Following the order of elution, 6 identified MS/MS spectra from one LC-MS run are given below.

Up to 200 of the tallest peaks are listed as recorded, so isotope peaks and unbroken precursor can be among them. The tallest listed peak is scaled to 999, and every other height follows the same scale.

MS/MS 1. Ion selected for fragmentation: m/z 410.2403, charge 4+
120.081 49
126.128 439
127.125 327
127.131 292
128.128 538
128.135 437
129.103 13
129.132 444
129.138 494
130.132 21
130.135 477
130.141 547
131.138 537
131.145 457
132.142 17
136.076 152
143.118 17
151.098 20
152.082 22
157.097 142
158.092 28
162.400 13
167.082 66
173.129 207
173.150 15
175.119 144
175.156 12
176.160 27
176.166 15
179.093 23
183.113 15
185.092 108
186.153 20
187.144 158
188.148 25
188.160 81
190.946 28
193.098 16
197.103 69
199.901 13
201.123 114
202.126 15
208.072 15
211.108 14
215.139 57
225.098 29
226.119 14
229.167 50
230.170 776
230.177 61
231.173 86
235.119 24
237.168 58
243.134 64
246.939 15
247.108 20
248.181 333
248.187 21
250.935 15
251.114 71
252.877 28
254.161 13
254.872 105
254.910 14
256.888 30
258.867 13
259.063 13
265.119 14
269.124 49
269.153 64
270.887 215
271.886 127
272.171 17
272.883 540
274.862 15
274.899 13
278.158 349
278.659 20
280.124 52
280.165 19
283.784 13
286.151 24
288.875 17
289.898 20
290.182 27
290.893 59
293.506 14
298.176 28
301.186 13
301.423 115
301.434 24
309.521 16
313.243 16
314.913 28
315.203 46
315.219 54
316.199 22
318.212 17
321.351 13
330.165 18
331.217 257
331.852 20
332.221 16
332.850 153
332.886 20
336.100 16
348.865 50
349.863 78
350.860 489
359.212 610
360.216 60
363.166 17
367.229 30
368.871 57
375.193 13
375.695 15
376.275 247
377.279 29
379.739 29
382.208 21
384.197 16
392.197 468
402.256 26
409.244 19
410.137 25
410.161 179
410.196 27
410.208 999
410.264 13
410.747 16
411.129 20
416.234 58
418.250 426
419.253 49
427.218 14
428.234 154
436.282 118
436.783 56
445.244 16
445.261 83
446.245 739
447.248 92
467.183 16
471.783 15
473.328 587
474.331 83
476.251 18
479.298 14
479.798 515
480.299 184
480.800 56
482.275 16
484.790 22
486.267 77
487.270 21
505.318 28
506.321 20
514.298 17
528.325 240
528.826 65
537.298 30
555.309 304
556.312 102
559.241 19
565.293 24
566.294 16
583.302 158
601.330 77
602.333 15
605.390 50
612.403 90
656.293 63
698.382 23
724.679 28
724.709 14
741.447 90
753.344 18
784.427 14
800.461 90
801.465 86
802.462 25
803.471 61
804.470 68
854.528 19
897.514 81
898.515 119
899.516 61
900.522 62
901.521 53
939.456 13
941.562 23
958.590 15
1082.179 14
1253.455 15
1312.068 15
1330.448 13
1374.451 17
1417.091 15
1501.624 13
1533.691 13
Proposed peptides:
- [TMT6plex]-ESHPSLERPK[TMT6plex] [99%]
Precursor mass error: +1.1 ppm | Protein: Glutamate-rich protein 5 (Erich5, Q8K0S2) | Residues whose order the peaks leave open: none
Annotated peaks:
| m/z | ion |
|---|---|
| 230.170 | cleaved tag |
| 446.245 | b2 |
| 359.212 | b1 |
| 473.328 | y2 |
| 130.141 | tag reporter |
| 128.128 | tag reporter |
| 131.138 | tag reporter |
| 479.798 | y6 2+ |
| 129.138 | tag reporter |
| 130.135 | tag reporter |
| 131.145 | tag reporter |
| 129.132 | tag reporter |
| 126.128 | tag reporter |
| 128.135 | tag reporter |
| 418.250 | a2 |
| 127.125 | tag reporter |
| 555.309 | a3 |
| 127.131 | tag reporter |
| 331.217 | a1 |
| 376.275 | y1 |
| 528.325 | y7 2+ |
| 480.299 | y6 2+ isotope |
| 583.302 | b3 |
| 428.234 | b2-H2O |
| 436.282 | y5 2+ |
| 556.312 | a3 isotope |
| 447.248 | b2 isotope |
| 741.447 | y4-NH3 |
| 612.403 | y3-NH3 |
| 231.173 | cleaved tag isotope |
| 474.331 | y2 isotope |
| 486.267 | int(SLER) |
| 528.826 | y7 2+ isotope |
| 360.216 | b1 isotope |
| 237.168 | y2 2+ |
| 480.800 | y6 2+ 2nd isotope |
| 436.783 | y5 2+ isotope |
| 315.219 | y3 2+ |
| 419.253 | a2 isotope |
| 377.279 | y1 isotope |
| 379.739 | y4 2+ |
| 298.176 | int(PSL) |
| 565.293 | b3-H2O |
| 941.562 | y6-NH3 |
| 130.132 | tag reporter |
| 487.270 | int(SLER) isotope |
| 854.528 | y5-NH3 |
| 280.165 | int(PSL-H2O) |
| 330.165 | int(SLE) |
| 132.142 | tag reporter isotope |
| 332.221 | a1 isotope |
| 566.294 | b3-H2O isotope |
| 384.197 | b5 2+ |
| 958.590 | y6 |
| 427.218 | int(PSLE) |
| 375.193 | b5-H2O 2+ |

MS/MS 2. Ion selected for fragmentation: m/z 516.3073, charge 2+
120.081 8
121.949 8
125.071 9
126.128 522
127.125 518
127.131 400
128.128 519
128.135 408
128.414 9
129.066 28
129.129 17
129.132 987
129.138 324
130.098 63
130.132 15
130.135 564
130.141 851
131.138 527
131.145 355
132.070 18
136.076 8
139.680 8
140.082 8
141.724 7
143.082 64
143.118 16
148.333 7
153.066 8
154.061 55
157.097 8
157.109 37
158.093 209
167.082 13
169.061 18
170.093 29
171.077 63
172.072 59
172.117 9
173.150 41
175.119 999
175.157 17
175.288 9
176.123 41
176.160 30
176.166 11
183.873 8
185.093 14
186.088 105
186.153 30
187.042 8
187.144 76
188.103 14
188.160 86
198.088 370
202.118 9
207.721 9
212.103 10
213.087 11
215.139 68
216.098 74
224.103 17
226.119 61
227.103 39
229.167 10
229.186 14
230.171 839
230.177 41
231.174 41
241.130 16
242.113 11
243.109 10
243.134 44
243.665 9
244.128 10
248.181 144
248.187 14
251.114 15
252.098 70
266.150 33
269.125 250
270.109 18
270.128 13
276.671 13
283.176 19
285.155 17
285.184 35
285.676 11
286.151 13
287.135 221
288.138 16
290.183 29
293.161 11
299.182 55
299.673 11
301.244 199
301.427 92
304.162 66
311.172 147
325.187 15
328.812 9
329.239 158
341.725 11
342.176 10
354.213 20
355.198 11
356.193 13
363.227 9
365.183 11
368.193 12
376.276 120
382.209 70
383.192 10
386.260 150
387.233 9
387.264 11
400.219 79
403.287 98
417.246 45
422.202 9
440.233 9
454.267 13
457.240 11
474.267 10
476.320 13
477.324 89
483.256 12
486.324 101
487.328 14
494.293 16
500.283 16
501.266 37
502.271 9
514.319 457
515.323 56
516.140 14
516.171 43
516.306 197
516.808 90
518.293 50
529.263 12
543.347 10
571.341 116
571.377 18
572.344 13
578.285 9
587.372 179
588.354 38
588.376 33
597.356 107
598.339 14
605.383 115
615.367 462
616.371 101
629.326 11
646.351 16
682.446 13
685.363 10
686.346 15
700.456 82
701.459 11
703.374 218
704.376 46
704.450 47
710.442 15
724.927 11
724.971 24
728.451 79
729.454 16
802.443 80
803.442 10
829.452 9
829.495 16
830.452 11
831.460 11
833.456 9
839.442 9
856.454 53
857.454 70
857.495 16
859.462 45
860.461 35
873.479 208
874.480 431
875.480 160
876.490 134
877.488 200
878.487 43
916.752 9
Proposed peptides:
- [TMT6plex]-VGQTIER [99%]
Precursor mass error: +2.6 ppm | Protein: Heterogeneous nuclear ribonucleoprotein M (Hnrnpm, Q9D0E1) | Residues whose order the peaks leave open: none
Annotated peaks:
| m/z | ion |
|---|---|
| 175.119 | y1 |
| 129.132 | tag reporter |
| 130.141 | tag reporter |
| 230.171 | cleaved tag |
| 130.135 | tag reporter |
| 131.138 | tag reporter |
| 126.128 | tag reporter |
| 128.128 | tag reporter |
| 127.125 | tag reporter |
| 615.367 | b4 |
| 514.319 | b3 |
| 128.135 | tag reporter |
| 127.131 | tag reporter |
| 131.145 | tag reporter |
| 129.138 | tag reporter |
| 287.135 | y2-NH3 |
| 703.374 | y6 |
| 158.093 | y1-NH3 |
| 301.244 | a1 |
| 516.306 | prec 2+ |
| 587.372 | a4 |
| 329.239 | b1 |
| 386.260 | b2 |
| 597.356 | b4-H2O |
| 186.088 | int(GQ) |
| 486.324 | a3 |
| 616.371 | b4 isotope |
| 516.808 | prec 2+ isotope |
| 700.456 | a5 |
| 728.451 | b5 |
| 400.219 | y3-NH3 |
| 187.144 | int(TI-CO) |
| 215.139 | int(TI) |
| 304.162 | y2 |
| 515.323 | b3 isotope |
| 518.293 | y4 |
| 704.376 | y6 isotope |
| 417.246 | y3 |
| 243.134 | int(IE) |
| 176.123 | y1 isotope |
| 231.174 | cleaved tag isotope |
| 157.109 | y1-H2O |
| 501.266 | y4-NH3 |
| 588.376 | a4 isotope |
| 129.129 | tag reporter |
| 729.454 | b5 isotope |
| 829.495 | a6 |
| 288.138 | y2-NH3 isotope |
| 857.495 | b6 |
| 500.283 | y4-H2O |
| 646.351 | y5 |
| 710.442 | b5-H2O |
| 686.346 | y6-NH3 |
| 130.132 | tag reporter |
| 487.328 | a3 isotope |
| 598.339 | b4-NH3 |
| 286.151 | y2-H2O |
| 387.264 | b2 isotope |
| 701.459 | a5 isotope |
| 629.326 | y5-NH3 |
| 685.363 | y6-H2O |
| 502.271 | y4-NH3 isotope |

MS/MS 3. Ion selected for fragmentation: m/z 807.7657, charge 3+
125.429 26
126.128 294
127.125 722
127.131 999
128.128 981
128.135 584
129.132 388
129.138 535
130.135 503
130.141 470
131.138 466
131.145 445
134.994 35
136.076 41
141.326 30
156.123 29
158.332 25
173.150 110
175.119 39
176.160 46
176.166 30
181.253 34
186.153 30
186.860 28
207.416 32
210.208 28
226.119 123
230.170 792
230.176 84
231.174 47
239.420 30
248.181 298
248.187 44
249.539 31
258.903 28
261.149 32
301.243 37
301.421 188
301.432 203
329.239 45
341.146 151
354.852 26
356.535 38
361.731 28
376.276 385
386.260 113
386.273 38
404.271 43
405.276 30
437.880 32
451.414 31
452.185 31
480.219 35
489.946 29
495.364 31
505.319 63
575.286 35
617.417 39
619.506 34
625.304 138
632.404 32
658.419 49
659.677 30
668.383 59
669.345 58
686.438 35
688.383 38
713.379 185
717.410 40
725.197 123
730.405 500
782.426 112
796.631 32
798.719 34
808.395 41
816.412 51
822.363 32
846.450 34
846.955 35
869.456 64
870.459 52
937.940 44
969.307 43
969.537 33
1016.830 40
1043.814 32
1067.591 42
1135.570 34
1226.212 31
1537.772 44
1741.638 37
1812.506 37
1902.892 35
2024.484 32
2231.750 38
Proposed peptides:
- [TMT6plex]-RTQDQRPQDVVSNYEK[TMT6plex] [99%]
Precursor mass error: -2.5 ppm | Protein: Mitochondria-eating protein (Spata18, Q0P557) | Residues whose order the peaks leave open: T2-D4, Q5-D9
Annotated peaks:
| m/z | ion |
|---|---|
| 127.131 | tag reporter |
| 128.128 | tag reporter |
| 230.170 | cleaved tag |
| 127.125 | tag reporter |
| 128.135 | tag reporter |
| 129.138 | tag reporter |
| 130.135 | tag reporter |
| 730.405 | b4 |
| 130.141 | tag reporter |
| 131.138 | tag reporter |
| 131.145 | tag reporter |
| 129.132 | tag reporter |
| 376.276 | y1 |
| 126.128 | tag reporter |
| 713.379 | b4-NH3 |
| 341.146 | int(PQD) |
| 782.426 | y4 |
| 869.456 | y5 |
| 505.319 | y2 |
| 668.383 | y3 |
| 669.345 | b9-NH3 2+ |
| 870.459 | y5 isotope |
| 231.174 | cleaved tag isotope |
| 1067.591 | y7 |
| 136.076 | Y immonium |
| 386.273 | b1 |
| 846.955 | y12 2+ isotope |
| 846.450 | y12 2+ |

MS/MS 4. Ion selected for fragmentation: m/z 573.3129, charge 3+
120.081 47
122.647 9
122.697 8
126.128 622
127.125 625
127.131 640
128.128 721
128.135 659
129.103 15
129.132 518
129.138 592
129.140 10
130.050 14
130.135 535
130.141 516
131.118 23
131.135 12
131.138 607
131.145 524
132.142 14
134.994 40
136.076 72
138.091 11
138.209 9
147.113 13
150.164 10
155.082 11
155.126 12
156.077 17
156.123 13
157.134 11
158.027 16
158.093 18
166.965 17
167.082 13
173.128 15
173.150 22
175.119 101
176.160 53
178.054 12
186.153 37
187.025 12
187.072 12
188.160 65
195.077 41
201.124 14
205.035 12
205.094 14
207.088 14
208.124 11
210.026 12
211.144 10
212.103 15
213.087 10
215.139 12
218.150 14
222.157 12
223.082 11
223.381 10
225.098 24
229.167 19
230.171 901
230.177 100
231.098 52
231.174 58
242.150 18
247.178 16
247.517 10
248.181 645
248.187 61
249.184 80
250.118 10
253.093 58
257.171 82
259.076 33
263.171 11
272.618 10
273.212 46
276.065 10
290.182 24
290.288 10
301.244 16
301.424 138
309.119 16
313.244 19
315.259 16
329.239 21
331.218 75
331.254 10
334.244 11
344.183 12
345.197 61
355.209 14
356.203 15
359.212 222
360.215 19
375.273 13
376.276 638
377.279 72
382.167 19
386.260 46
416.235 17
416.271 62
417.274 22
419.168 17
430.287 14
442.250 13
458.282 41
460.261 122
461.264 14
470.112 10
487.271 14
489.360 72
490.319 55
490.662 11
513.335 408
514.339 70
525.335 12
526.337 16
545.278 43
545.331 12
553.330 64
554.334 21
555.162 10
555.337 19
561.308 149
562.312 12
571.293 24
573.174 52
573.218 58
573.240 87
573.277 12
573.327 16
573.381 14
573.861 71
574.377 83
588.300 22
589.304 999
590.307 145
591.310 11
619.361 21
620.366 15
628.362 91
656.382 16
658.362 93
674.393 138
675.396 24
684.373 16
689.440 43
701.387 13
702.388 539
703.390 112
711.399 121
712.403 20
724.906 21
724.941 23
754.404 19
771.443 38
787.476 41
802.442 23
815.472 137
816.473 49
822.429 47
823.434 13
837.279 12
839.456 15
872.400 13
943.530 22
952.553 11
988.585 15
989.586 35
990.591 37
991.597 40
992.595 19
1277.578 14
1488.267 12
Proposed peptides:
- [TMT6plex]-ETEILQM[Oxidation]DHK[TMT6plex] [99%]
Precursor mass error: +2.7 ppm | Residues whose order the peaks leave open: none
Annotated peaks:
| m/z | ion |
|---|---|
| 589.304 | b3 |
| 230.171 | cleaved tag |
| 128.128 | tag reporter |
| 128.135 | tag reporter |
| 127.131 | tag reporter |
| 376.276 | y1 |
| 127.125 | tag reporter |
| 126.128 | tag reporter |
| 131.138 | tag reporter |
| 129.138 | tag reporter |
| 702.388 | b4 |
| 130.135 | tag reporter |
| 131.145 | tag reporter |
| 129.132 | tag reporter |
| 130.141 | tag reporter |
| 513.335 | y2 |
| 359.212 | b1 |
| 561.308 | a3 |
| 590.307 | b3 isotope |
| 674.393 | a4 |
| 815.472 | b5 |
| 460.261 | b2 |
| 711.399 | y4-CH4SO |
| 703.390 | b4 isotope |
| 628.362 | y3 |
| 257.171 | y2 2+ |
| 331.218 | a1 |
| 377.279 | y1 isotope |
| 514.339 | y2 isotope |
| 231.174 | cleaved tag isotope |
| 253.093 | int(DH) |
| 231.098 | int(TE) |
| 816.473 | b5 isotope |
| 787.476 | a5 |
| 571.293 | b3-H2O |
| 225.098 | int(DH-CO) |
| 675.396 | a4 isotope |
| 943.530 | b6 |
| 712.403 | y4-CH4SO isotope |
| 360.215 | b1 isotope |
| 242.150 | int(LQ) |
| 684.373 | b4-H2O |
| 839.456 | y5-CH4SO |
| 132.142 | tag reporter isotope |
| 461.264 | b2 isotope |
| 442.250 | b2-H2O |
| 562.312 | a3 isotope |
| 131.135 | tag reporter |
| 344.183 | int(TEI) |
| 591.310 | b3 2nd isotope |
| 129.140 | tag reporter |
| 213.087 | int(TE-H2O) |

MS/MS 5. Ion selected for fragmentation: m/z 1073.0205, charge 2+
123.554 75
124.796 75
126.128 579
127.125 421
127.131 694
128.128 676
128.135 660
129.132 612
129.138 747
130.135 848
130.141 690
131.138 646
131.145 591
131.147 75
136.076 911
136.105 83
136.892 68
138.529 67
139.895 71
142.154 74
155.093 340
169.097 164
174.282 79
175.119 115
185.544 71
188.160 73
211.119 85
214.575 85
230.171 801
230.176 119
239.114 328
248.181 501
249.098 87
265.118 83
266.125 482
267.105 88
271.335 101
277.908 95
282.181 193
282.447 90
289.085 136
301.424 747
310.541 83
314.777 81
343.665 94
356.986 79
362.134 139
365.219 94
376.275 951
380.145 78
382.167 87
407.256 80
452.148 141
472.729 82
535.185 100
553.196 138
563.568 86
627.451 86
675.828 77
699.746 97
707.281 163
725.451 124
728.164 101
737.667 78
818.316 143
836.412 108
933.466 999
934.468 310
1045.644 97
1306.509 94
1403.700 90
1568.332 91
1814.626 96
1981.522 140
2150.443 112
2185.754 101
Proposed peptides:
- [Acetyl]-MDYTHQPALIPC[Carbamidomethyl]GQDK[TMT6plex] [90%]
Precursor mass error: +1.4 ppm | Protein: Ras association domain-containing protein 2 (Rassf2, Q8BMS9) | Residues whose order the peaks leave open: M1-D2, H5-Q6, P7-I10, C12-D15
Annotated peaks:
| m/z | ion |
|---|---|
| 933.466 | y6 |
| 376.275 | y1 |
| 136.076 | Y immonium |
| 130.135 | tag reporter |
| 230.171 | cleaved tag |
| 129.138 | tag reporter |
| 127.131 | tag reporter |
| 130.141 | tag reporter |
| 128.128 | tag reporter |
| 128.135 | tag reporter |
| 131.138 | tag reporter |
| 129.132 | tag reporter |
| 131.145 | tag reporter |
| 126.128 | tag reporter |
| 127.125 | tag reporter |
| 934.468 | y6 isotope |
| 282.181 | int(PAL) |
| 818.316 | b6 |
| 452.148 | b3 |
| 362.134 | int(DYT-H2O) |
| 553.196 | b4 |
| 289.085 | b2 |
| 836.412 | y5 |
| 535.185 | b4-H2O |
| 380.145 | int(DYT) |
| 131.147 | tag reporter |

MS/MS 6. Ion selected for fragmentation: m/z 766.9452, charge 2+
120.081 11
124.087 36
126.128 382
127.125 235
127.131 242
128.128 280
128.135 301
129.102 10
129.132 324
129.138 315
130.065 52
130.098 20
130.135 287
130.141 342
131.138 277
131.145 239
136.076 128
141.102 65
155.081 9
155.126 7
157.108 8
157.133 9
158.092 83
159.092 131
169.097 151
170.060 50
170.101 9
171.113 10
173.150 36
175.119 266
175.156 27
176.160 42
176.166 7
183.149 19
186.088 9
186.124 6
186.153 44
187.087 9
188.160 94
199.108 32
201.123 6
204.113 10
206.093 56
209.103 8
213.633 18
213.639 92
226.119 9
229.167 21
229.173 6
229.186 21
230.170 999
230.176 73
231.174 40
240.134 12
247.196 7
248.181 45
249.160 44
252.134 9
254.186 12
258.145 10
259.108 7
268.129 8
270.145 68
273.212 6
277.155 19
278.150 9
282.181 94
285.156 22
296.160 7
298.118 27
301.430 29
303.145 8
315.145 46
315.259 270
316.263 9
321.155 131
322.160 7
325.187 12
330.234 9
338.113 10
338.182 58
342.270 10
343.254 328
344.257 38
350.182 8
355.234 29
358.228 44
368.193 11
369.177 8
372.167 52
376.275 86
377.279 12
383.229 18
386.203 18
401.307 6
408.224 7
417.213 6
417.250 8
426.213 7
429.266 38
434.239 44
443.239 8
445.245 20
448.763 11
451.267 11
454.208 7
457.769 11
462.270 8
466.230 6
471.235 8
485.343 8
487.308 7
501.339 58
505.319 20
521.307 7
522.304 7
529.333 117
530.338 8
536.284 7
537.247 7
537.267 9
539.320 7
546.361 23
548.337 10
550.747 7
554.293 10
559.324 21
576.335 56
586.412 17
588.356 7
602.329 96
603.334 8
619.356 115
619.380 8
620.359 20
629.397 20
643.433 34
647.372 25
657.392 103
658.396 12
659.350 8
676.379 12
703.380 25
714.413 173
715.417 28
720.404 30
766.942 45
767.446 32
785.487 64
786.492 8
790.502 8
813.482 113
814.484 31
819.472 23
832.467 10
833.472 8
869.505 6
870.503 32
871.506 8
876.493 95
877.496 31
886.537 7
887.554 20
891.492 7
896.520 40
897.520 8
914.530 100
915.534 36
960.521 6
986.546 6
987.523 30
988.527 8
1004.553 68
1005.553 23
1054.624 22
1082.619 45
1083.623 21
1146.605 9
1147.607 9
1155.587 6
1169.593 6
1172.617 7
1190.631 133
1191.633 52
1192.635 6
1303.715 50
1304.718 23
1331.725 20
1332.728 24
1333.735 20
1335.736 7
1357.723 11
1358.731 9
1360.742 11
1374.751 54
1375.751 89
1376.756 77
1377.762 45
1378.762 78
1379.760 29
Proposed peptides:
- [TMT6plex]-LWQGVTPAIYR [99%]
Precursor mass error: +2.9 ppm | Protein: Mitochondrial uncoupling protein 4 (Slc25a27, Q9D6D0) | Residues whose order the peaks leave open: none
Annotated peaks:
| m/z | ion |
|---|---|
| 230.170 | cleaved tag |
| 126.128 | tag reporter |
| 130.141 | tag reporter |
| 343.254 | b1 |
| 129.132 | tag reporter |
| 129.138 | tag reporter |
| 128.135 | tag reporter |
| 130.135 | tag reporter |
| 128.128 | tag reporter |
| 131.138 | tag reporter |
| 315.259 | a1 |
| 175.119 | y1 |
| 127.131 | tag reporter |
| 131.145 | tag reporter |
| 127.125 | tag reporter |
| 714.413 | b4 |
| 169.097 | int(PA) |
| 1190.631 | y10 |
| 321.155 | y2-NH3 |
| 159.092 | W immonium |
| 136.076 | Y immonium |
| 529.333 | b2 |
| 619.356 | y5 |
| 813.482 | b5 |
| 657.392 | b3 |
| 914.530 | b6 |
| 602.329 | y5-NH3 |
| 876.493 | y8 |
| 282.181 | int(PAI) |
| 158.092 | y1-NH3 |
| 270.145 | int(TPA) |
| 1004.553 | y9 |
| 141.102 | int(PA-CO) |
| 785.487 | a5 |
| 338.182 | y2 |
| 501.339 | a2 |
| 372.167 | int(WQG) |
| 1191.633 | y10 isotope |
| 315.145 | int(WQ) |
| 1082.619 | b8 |
| 766.942 | prec 2+ |
| 249.160 | int(IY-CO) |
| 434.239 | y3-NH3 |
| 896.520 | b6-H2O |
| 231.174 | cleaved tag isotope |
| 344.257 | b1 isotope |
| 915.534 | b6 isotope |
| 767.446 | prec 2+ isotope |
| 199.108 | int(TP) |
| 814.484 | b5 isotope |
| 877.496 | y8 isotope |
| 720.404 | y6 |
| 987.523 | y9-NH3 |
| 715.417 | b4 isotope |
| 703.380 | y6-NH3 |
| 1005.553 | y9 isotope |
| 819.472 | y7 |
| 285.156 | int(QGV) |
| 1054.624 | a8 |
| 1083.623 | b8 isotope |
| 620.359 | y5 isotope |
| 629.397 | a3 |
| 445.245 | int(PAIY) |
| 277.155 | int(IY) |
| 383.229 | int(TPAI) |
| 386.203 | int(QGVT) |
| 240.134 | int(GVT-H2O) |
| 658.396 | b3 isotope |
| 451.267 | y3 |
| 258.145 | int(GVT) |
| 171.113 | int(TP-CO) |
| 316.263 | a1 isotope |
| 186.088 | int(QG) |
| 170.101 | int(PA) isotope |
| 252.134 | int(TPA-H2O) |
| 157.108 | y1-H2O |
| 988.527 | y9-NH3 isotope |
| 786.492 | a5 isotope |
| 530.338 | b2 isotope |
| 603.334 | y5-NH3 isotope |
| 471.235 | int(WQGV) |
| 897.520 | b6-H2O isotope |
| 522.304 | y4 |
| 322.160 | y2-NH3 isotope |
| 886.537 | a6 |
| 1172.617 | y10-H2O |
| 986.546 | y9-H2O |
| 1192.635 | y10 2nd isotope |
| 201.123 | int(VT) |

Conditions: The biological source of the sample is Mus musculus. The proteins underwent trypsin digestion. For these measurements the instrument was Q Exactive HF and fragmentation was done by HCD.